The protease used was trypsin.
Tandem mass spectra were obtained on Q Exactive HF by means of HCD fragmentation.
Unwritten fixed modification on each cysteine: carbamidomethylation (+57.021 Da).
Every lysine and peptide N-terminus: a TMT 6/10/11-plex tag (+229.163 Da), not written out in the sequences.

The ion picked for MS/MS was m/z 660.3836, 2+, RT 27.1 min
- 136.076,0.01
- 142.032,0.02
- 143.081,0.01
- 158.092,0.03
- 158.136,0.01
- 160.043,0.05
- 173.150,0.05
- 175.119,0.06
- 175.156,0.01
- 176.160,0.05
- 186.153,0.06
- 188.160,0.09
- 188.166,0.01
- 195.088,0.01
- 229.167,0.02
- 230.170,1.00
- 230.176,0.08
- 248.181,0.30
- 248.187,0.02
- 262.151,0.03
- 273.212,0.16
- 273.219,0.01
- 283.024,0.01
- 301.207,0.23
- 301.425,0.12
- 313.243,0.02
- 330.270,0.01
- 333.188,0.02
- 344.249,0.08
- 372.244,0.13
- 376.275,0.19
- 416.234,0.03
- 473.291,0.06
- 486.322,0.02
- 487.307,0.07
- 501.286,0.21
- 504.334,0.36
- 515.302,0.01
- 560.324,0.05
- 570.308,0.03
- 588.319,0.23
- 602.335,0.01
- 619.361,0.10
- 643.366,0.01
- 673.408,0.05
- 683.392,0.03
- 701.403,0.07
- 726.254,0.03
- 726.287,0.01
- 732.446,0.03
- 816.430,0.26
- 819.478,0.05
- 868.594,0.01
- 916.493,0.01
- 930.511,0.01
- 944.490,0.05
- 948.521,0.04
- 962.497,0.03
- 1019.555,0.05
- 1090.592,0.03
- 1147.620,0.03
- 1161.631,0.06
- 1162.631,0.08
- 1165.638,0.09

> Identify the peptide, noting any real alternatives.
AAESIDQK (prob. 99%)

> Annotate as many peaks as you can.
376.275 y1; 504.334 y2; 619.361 y3; 732.446 y4; 819.478 y5; 948.521 y6; 1019.555 y7; 301.207 b1; 372.244 b2; 501.286 b3; 588.319 b4; 701.403 b5; 816.430 b6; 944.490 b7; 486.322 y2-18; 487.307 y2-17; 602.335 y3-17; 930.511 y6-18; 570.308 b4-18; 683.392 b5-18; 273.212 a1; 344.249 a2; 473.291 a3; 560.324 a4; 673.408 a5; 916.493 a7; 230.170 tag ion

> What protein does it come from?
Formin-binding protein 1 (Fnbp1, Q80TY0), residues 255 to 262.